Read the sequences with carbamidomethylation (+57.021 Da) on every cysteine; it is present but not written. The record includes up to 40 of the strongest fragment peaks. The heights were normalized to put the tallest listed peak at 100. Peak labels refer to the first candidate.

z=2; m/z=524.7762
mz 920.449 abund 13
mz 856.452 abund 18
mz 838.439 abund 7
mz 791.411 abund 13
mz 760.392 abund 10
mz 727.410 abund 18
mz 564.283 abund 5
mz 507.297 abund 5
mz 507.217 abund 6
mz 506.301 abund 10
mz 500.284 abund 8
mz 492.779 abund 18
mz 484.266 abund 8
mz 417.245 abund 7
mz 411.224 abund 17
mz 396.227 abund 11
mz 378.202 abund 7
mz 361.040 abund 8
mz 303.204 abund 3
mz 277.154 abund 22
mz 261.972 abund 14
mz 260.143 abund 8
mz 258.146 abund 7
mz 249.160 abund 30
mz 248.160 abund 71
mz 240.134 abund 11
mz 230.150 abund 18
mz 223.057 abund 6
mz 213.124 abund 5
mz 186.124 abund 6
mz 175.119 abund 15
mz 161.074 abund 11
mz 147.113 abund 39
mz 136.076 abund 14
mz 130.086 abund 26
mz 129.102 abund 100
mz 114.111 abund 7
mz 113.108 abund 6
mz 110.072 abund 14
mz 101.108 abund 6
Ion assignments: 147.113 y1 +K, 303.204 y3 +GV, 417.245 y4 +N, 564.283 y5 +M[+15.9949], 791.411 y7 +NL, 920.449 y8 +E, 258.146 b2 +KE, 129.102 y1-18, 130.086 y1-17, 500.284 y5-64, 727.410 y7-64, 856.452 y8-64, 240.134 b2-18, 838.439 b8-64, 101.108 a1, 230.150 a2, 492.779 precursor-64^2+
Ranking:
#1 KENLM[+15.9949]NGVK | 99%
Formula: C43H77N13O15S; Theoretical neutral mass: 1047.5383 Da; Explained intensity: 50%; From protein: Sulfotransferase 1E1 (SULT1E1, P49888); Taxon: Homo sapiens

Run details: The analysed material came from Homo sapiens. Experimental condition: material: liver tissue; method: LC-MS/MS, Q Exactive HF. The protease used was trypsin. Frag. method: HCD.